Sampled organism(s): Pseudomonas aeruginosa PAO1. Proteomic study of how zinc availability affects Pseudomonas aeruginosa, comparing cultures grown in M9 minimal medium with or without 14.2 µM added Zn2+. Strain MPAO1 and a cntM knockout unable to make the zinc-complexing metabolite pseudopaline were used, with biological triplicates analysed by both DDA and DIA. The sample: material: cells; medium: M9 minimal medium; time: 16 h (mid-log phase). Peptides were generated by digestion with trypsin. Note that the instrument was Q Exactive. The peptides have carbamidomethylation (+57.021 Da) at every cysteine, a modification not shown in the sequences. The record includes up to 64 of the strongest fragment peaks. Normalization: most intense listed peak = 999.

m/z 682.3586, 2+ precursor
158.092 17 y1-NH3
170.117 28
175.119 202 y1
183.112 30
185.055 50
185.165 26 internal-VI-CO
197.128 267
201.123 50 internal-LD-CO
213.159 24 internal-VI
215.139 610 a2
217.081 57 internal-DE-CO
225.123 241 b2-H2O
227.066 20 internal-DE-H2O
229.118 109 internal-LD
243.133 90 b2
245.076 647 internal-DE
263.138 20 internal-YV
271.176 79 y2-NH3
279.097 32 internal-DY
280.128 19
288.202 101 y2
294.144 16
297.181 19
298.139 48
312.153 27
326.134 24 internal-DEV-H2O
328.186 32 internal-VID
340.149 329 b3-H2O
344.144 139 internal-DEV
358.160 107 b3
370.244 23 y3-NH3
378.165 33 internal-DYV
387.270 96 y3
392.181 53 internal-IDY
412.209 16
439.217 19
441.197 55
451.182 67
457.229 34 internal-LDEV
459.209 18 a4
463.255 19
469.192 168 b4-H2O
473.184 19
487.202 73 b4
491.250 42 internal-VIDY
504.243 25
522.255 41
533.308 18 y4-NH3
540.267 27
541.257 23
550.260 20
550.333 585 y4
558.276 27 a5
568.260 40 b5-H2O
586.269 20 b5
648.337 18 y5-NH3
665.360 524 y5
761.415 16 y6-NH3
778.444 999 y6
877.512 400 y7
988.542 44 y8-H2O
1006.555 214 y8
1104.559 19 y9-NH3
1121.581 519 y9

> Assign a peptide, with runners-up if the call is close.
ELDEVIDYVLR
Est. probability: 99%